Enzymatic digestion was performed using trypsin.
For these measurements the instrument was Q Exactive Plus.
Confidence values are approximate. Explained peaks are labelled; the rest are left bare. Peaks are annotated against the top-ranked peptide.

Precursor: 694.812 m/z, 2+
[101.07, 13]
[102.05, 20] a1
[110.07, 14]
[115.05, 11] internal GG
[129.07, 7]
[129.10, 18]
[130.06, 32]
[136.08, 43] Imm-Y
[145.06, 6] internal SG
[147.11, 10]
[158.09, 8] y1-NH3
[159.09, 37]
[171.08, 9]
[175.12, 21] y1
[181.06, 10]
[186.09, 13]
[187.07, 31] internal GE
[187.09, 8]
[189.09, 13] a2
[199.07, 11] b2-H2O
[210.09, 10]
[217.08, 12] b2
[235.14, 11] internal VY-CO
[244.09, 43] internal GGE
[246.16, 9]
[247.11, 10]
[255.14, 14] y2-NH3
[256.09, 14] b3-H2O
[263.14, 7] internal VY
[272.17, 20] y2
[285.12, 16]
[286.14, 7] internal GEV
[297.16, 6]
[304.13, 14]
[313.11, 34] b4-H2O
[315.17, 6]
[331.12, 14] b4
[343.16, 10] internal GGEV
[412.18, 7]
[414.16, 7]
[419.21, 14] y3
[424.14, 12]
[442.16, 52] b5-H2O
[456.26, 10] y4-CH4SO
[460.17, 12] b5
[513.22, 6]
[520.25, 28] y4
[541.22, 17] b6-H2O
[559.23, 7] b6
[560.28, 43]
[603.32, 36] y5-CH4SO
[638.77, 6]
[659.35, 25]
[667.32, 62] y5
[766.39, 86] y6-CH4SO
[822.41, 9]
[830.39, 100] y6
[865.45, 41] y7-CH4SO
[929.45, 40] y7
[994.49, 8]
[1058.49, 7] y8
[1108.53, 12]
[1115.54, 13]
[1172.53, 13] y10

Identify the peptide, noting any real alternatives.
ESGGEVYFTM(ox)PR
Confidence: 0.99
Next best: none in contention

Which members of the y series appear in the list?
y1, y2, y3, y4, y5, y6, y7, y8 and y10.

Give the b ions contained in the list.
b2, b4, b5 and b6.